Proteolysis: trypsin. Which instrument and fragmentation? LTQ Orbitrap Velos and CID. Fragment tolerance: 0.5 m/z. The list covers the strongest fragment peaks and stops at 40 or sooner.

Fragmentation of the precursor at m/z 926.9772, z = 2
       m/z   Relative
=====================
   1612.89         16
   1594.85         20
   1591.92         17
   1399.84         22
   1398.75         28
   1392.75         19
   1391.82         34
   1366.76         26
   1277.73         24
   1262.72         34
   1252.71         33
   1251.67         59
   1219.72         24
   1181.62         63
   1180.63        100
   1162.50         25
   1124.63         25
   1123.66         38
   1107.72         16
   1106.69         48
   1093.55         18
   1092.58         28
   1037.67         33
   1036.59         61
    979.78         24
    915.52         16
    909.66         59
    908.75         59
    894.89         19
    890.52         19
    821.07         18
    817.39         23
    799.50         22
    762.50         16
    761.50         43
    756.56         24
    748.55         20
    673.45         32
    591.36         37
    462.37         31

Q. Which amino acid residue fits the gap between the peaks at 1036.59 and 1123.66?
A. The peaks are 87.07 apart, matching serine (S) with residue mass 87.03.

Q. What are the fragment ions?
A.
462.37: y4
591.36: y5
761.50: y7
1036.59: y10
1123.66: y11
1180.63: y12
1251.67: y13
1398.75: y14
756.56: y15++
821.07: y16++
673.45: b6
817.39: b8
1092.58: b11
1262.72: b13
1391.82: b14
1591.92: b16
890.52: y8-H2O
799.50: b8-H2O
762.50: y7 13C
1037.67: y10 13C
1093.55: b11 13C
1124.63: y11 13C
1181.62: y12 13C
1252.71: y13 13C
1392.75: b14 13C
1399.84: y14 13C

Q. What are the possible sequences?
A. VLELFAGSGAM[Oxidation]GLESLSR
Confidence: 0.99

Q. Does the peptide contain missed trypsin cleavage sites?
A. Missed sites: 0.

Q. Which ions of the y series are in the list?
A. y4, y5, y7, y10, y11, y12, y13, y14, y15 and y16.

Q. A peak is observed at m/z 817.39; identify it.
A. The signal at m/z 817.39 corresponds to b8, namely the first 8 residues (VLELFAGS), charge 1+.